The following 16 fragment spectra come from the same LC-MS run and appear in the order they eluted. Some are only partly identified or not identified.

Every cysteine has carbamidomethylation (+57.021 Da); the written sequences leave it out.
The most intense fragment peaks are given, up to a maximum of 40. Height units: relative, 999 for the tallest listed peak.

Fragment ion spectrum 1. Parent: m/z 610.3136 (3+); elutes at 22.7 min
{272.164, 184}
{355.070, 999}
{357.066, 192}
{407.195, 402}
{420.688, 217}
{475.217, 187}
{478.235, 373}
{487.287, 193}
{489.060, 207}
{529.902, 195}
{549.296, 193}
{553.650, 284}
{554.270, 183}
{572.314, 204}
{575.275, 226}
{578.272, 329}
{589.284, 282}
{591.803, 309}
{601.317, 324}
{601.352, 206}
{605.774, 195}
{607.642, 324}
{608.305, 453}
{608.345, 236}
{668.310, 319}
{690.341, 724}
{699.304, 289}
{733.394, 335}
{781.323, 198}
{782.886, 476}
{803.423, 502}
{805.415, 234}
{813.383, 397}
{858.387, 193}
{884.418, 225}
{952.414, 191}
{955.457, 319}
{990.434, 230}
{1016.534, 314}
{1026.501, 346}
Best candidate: RQQEEAAAAAIEEEKR, probability 90%
Elemental formula: C74H125N25O29; Backbone bonds with an ion: 5 of 15
Fragment ions:
mz,ion
407.195,b7++
478.235,b9++
690.341,y5
803.423,y6
813.383,b7
884.418,b8
955.457,b9
1016.534,y9
1026.501,b10

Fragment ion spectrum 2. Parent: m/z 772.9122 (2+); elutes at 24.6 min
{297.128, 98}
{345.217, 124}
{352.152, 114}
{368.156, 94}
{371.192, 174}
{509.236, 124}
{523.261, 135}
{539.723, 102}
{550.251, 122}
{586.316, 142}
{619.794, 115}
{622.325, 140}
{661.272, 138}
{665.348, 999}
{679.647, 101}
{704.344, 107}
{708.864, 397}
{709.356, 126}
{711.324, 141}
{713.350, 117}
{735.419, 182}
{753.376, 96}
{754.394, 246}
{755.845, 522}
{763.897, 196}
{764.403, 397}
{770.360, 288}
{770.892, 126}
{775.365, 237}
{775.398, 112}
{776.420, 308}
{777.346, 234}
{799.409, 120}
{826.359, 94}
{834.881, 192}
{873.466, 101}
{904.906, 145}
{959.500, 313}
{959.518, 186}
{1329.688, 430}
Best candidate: KSPSSVSHLVSNFR, probability 90%
Elemental formula: C67H109N21O21; Backbone bonds with an ion: 6 of 13
Fragment ions:
mz,ion
371.192,PSSV internal
523.261,y4
586.316,b6
622.325,y5
665.348,y12++
708.864,y13++
735.419,y6
763.897,precursor-H2O++
764.403,precursor-NH3++
959.500,y8
1329.688,y12

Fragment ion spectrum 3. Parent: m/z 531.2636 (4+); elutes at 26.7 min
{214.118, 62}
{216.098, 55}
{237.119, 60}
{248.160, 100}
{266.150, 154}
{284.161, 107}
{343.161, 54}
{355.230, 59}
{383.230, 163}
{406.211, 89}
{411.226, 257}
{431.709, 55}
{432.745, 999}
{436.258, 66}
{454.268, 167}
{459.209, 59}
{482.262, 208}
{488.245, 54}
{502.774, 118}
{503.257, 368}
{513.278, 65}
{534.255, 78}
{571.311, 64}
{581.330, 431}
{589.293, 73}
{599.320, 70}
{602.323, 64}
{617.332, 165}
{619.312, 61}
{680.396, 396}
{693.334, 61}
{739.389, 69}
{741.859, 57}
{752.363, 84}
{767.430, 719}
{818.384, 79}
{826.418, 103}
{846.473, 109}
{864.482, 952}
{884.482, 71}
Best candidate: VNEPSIPTSAYHSHVPSSGR, probability 90%
Elemental formula: C91H140N28O31; Backbone bonds with an ion: 9 of 19
Fragment ions:
mz,ion
214.118,b2
343.161,b3
406.211,y4
503.257,y5
602.323,y6
693.334,y13++
739.389,y7
741.859,y14++
826.418,y8

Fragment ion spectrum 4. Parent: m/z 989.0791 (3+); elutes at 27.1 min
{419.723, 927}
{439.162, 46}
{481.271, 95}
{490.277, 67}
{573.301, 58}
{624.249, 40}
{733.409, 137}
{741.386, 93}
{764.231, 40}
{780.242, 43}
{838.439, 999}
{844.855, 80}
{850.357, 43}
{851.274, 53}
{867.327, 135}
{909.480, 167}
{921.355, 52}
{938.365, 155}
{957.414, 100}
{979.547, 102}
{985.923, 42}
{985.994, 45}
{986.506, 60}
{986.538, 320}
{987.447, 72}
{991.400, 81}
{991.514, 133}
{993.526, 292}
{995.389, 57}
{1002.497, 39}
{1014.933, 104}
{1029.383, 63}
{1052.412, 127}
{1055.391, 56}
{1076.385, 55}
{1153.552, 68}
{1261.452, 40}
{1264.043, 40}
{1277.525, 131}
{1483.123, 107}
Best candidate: M[Oxidation]YQGGAGGEAGGPGASGM[Oxidation]DEDEAPPASGGAGPK, probability 90%
Elemental formula: C119H181N35O50S2; Backbone bonds with an ion: 12 of 32
Fragment ions:
mz,ion
419.723,y10++
439.162,b3
573.301,y7
624.249,b6
741.386,y9
838.439,y10
844.855,y18++
867.327,b9
909.480,y11
921.355,b10-NH3
938.365,b10
957.414,y21++
985.923,y22++
995.389,b11
1052.412,b12
1153.552,y13
1264.043,y30++
1277.525,b15
1483.123,precursor++

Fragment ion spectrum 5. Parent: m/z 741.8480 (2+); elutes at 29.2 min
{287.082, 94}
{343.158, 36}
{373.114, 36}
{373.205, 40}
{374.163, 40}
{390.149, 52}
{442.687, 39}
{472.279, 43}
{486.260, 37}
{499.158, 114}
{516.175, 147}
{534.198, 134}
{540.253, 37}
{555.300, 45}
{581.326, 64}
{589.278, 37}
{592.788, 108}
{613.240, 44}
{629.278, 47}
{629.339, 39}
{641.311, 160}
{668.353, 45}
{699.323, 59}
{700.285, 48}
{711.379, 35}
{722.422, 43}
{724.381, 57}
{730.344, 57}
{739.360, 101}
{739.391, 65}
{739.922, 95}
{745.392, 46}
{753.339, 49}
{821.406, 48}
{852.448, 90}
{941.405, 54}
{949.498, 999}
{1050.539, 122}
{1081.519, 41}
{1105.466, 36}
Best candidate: GSCQTPPSSSSLFK, probability 90%
Elemental formula: C62H99N17O23S; Backbone bonds with an ion: 5 of 13
Fragment ions:
mz,ion
287.082,b3-H2O
534.198,b5
581.326,y5
613.240,b6-H2O
668.353,y6
852.448,y8
949.498,y9
1050.539,y10

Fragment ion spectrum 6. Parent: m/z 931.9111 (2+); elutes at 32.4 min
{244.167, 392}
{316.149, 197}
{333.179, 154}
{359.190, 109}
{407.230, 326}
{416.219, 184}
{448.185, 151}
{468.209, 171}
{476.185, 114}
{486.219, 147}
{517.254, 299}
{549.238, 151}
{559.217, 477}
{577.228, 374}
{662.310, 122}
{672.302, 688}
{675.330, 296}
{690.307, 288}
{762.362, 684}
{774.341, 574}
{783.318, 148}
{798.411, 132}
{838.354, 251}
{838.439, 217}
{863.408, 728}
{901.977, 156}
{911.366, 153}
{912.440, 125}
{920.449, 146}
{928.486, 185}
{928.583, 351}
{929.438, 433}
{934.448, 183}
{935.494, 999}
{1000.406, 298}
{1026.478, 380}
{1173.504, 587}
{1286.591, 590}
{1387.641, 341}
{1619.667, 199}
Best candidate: SDICTIM[Oxidation]YTSGTTGDPK, probability 99%
Elemental formula: C76H123N19O31S2; Backbone bonds with an ion: 12 of 16
Fragment ions:
mz,ion
244.167,y2
316.149,b3
359.190,y3
416.219,y4
448.185,a4
476.185,b4
517.254,y5
559.217,b5-H2O
577.228,b5
672.302,b6-H2O
675.330,y7
690.307,b6
762.362,y8
774.341,y14++
863.408,y9
1000.406,b8
1026.478,y10
1173.504,y11
1286.591,y12
1387.641,y13
1619.667,b15

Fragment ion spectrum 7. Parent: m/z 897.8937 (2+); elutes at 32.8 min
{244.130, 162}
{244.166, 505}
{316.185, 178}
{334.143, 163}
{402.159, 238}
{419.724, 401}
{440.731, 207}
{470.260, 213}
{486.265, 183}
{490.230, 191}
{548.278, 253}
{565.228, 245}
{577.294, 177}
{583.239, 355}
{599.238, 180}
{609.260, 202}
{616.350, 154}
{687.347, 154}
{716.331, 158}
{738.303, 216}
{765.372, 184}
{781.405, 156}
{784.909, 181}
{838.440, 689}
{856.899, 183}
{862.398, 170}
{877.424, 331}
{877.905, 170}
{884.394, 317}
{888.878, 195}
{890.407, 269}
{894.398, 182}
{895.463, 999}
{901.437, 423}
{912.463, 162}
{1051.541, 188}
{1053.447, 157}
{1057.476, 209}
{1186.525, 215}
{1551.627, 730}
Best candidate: NDEHLESVEGYYDPK, probability 90%
Elemental formula: C78H111N19O30; Backbone bonds with an ion: 4 of 14
Fragment ions:
mz,ion
244.166,y2
609.260,b5
738.303,b6
888.878,precursor-H2O++
1053.447,b9
1057.476,y9
1186.525,y10
1551.627,b13

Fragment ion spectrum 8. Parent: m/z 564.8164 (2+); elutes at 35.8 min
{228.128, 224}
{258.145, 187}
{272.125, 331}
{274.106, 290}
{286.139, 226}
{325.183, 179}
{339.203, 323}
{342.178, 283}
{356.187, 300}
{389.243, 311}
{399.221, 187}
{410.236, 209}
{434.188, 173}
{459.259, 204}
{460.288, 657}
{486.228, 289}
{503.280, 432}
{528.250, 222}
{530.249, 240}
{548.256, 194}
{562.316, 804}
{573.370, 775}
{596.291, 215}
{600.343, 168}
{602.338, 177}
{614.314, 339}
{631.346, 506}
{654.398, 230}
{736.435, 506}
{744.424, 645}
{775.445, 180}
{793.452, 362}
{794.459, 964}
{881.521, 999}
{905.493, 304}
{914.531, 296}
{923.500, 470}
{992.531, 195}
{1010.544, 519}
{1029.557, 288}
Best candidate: VDGLIQNLEK, probability 99%
Elemental formula: C49H85N13O17; Backbone bonds with an ion: 7 of 9
Fragment ions:
mz,ion
258.145,y2-H2O
272.125,b3
286.139,DGL internal
389.243,y3
399.221,DGLI internal
503.280,y4
614.314,y5-NH3
631.346,y5
744.424,y6
914.531,y8
1029.557,y9

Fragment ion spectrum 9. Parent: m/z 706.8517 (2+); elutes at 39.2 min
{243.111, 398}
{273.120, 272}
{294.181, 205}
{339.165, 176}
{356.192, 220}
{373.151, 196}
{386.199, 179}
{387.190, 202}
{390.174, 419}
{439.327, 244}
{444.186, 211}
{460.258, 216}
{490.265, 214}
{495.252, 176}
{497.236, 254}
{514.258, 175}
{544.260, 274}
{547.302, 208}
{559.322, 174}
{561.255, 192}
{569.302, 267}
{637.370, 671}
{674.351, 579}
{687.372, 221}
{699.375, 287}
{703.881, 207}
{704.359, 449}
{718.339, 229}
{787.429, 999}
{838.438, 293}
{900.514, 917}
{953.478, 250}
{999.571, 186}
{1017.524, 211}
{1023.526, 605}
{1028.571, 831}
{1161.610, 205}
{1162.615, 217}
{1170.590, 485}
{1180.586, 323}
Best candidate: NQFANSNPFVFK, probability 90%
Elemental formula: C66H93N17O18; Backbone bonds with an ion: 5 of 11
Fragment ions:
mz,ion
243.111,b2
294.181,y2
373.151,b3-NH3
390.174,b3
444.186,b4-NH3
637.370,y5
838.438,y7
1023.526,y9
1170.590,y10
Probable co-eluting peptide: SANLQILLQEER, charge 2, m/z 707.39; its peaks: b3 273.120, b5 514.258, y6 787.429, y7 900.514, y8 1028.571

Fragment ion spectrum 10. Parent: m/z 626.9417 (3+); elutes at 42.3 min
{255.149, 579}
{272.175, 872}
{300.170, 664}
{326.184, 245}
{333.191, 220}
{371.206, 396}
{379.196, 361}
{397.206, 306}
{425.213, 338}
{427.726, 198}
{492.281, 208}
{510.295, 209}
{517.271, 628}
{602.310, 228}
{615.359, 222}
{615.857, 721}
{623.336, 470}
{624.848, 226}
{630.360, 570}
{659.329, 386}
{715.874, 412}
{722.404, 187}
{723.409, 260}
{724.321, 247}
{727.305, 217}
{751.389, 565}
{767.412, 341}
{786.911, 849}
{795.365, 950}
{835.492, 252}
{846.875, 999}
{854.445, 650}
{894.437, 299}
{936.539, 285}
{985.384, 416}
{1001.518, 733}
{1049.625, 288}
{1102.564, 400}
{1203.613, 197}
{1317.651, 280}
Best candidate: DADGRPDEEVADEFWK, probability 90%
Elemental formula: C81H115N21O31; Backbone bonds with an ion: 6 of 15
Fragment ions:
mz,ion
333.191,y2
724.321,y5
727.305,b7
795.365,y6
846.875,y14++
894.437,y7
985.384,b9

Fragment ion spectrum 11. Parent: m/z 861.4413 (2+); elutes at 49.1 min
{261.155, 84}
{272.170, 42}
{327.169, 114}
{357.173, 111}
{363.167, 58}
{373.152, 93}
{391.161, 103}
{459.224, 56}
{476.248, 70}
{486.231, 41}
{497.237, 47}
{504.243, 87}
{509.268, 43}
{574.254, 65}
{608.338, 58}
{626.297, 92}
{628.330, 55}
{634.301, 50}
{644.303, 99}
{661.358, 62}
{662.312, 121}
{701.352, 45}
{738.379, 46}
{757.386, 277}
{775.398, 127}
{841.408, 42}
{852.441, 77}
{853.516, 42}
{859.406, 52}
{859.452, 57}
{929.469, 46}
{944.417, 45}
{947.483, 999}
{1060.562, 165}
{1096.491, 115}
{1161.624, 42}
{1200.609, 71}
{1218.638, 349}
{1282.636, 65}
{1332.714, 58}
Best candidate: FGGELGTIPVDDFINK, probability 90%
Elemental formula: C79H120N18O25; Backbone bonds with an ion: 6 of 15
Fragment ions:
mz,ion
261.155,y2
363.167,a4
373.152,b4-H2O
391.161,b4
476.248,a5
486.231,b5-H2O
504.243,b5
574.254,PVDDF internal
644.303,b7-H2O
662.312,b7
757.386,b8-H2O
775.398,b8
852.441,precursor-H2O++
929.469,y8-H2O
947.483,y8
1060.562,y9
1161.624,y10
1200.609,y11-H2O
1218.638,y11

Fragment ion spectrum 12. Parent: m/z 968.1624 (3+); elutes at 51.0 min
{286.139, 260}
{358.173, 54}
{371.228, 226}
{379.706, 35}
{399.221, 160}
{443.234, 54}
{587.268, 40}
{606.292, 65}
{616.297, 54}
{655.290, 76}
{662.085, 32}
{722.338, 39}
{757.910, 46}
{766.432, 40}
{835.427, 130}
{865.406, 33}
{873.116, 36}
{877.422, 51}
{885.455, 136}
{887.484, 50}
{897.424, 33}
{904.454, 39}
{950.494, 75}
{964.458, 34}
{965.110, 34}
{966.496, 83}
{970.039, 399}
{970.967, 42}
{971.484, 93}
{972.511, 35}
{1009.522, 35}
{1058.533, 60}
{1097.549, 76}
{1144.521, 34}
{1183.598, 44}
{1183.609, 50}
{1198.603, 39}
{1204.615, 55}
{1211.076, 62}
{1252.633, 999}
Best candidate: GLDIPNVDLVIHYELPNDPETFVHR, probability 90%
Elemental formula: C132H200N34O40; Backbone bonds with an ion: 6 of 24
Fragment ions:
mz,ion
286.139,b3
371.228,a4
399.221,b4
443.234,y7++
606.292,y10++
873.116,y22+++
877.422,y14++
885.455,y7
1009.522,b18++
1097.549,y18++
1252.633,y21++

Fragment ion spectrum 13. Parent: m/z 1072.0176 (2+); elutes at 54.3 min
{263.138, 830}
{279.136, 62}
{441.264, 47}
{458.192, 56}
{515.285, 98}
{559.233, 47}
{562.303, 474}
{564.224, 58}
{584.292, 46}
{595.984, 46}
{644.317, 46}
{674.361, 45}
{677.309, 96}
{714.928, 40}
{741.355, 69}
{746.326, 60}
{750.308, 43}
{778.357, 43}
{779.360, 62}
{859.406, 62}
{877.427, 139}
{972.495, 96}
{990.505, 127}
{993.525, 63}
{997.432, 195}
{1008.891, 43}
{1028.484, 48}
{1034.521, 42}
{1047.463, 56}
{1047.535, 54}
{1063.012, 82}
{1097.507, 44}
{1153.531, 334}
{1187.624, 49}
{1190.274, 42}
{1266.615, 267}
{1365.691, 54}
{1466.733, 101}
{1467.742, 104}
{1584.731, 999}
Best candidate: AGCQFITVLGVDFMSENVR, probability 90%
Elemental formula: C93H147N25O29S2; Backbone bonds with an ion: 7 of 18
Fragment ions:
mz,ion
564.224,b5
677.309,b6
778.357,b7
859.406,b8-H2O
877.427,b8
972.495,b9-H2O
990.505,b9
997.432,y8
1047.535,b10
1063.012,precursor-H2O++
1153.531,y10
1266.615,y11
1365.691,y12
1466.733,y13
1467.742,y13 isotope

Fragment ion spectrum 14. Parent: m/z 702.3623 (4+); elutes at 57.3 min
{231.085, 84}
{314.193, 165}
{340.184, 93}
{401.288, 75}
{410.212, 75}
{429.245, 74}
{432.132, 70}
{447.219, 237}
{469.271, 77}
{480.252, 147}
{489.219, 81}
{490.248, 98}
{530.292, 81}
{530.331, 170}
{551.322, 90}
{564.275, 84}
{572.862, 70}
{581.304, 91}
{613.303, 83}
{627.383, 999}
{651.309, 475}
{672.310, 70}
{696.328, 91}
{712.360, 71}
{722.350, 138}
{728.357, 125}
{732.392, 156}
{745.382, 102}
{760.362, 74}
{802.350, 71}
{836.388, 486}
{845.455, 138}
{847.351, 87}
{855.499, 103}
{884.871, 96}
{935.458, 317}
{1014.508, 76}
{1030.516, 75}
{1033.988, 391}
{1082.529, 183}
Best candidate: FKEDIVTIIHEYFNSDDIPELIR, probability 90%
Elemental formula: C129H196N30O40; Backbone bonds with an ion: 6 of 22
Fragment ions:
mz,ion
314.193,y5++
340.184,IPE internal
401.288,y3
530.331,y4
627.383,y5
651.309,b16+++
732.392,b6
855.499,y7
1033.988,b17++

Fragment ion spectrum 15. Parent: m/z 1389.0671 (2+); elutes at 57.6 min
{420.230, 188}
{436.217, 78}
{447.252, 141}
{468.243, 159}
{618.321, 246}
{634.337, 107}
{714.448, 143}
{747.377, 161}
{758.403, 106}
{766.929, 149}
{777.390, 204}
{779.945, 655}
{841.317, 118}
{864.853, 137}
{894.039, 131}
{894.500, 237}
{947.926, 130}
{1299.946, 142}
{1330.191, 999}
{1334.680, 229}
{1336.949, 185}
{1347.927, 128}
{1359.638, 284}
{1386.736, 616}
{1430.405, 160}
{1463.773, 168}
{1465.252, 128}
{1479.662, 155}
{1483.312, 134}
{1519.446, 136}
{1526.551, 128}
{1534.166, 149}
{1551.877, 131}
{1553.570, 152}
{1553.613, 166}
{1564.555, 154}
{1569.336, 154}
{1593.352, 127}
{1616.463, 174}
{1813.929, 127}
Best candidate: SEGDSMDDTSEGLNDSWELWNSFR, probability 60%
Fragment ions:
mz,ion
1553.570,b15

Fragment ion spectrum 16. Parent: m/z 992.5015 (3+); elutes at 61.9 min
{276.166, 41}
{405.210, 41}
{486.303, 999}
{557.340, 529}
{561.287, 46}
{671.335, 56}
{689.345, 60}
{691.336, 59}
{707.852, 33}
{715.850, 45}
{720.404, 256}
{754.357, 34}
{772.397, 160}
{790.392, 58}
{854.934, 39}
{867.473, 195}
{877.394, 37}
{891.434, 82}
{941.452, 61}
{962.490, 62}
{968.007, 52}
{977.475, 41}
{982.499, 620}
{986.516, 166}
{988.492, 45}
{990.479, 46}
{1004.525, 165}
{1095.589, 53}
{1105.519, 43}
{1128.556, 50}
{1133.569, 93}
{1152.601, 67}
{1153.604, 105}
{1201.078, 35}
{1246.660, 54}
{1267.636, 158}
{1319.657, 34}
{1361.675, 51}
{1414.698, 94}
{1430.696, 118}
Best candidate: TLSSTAQTTIEIDSLFDGIDFYAPITR, probability 99%
Elemental formula: C133H207N31O46; Backbone bonds with an ion: 18 of 26
Fragment ions:
mz,ion
276.166,y2
486.303,y4
557.340,y5
561.287,b6
671.335,b7-H2O
689.345,b7
707.852,y12++
720.404,y6
790.392,b8
867.473,y7
891.434,b9
977.475,y17-H2O++
982.499,y8
1004.525,b10
1095.589,y9
1133.569,b11
1152.601,y10
1246.660,b12
1267.636,y11
1361.675,b13
1414.698,y12
1430.696,b14-H2O

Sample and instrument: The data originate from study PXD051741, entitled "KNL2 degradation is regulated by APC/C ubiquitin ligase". The material is from Arabidopsis thaliana. Sample conditions: extract: IgG bead affinity purification, in-gel tryptic digest. Cleavage enzyme: trypsin. Mass spectrometer used: maXis.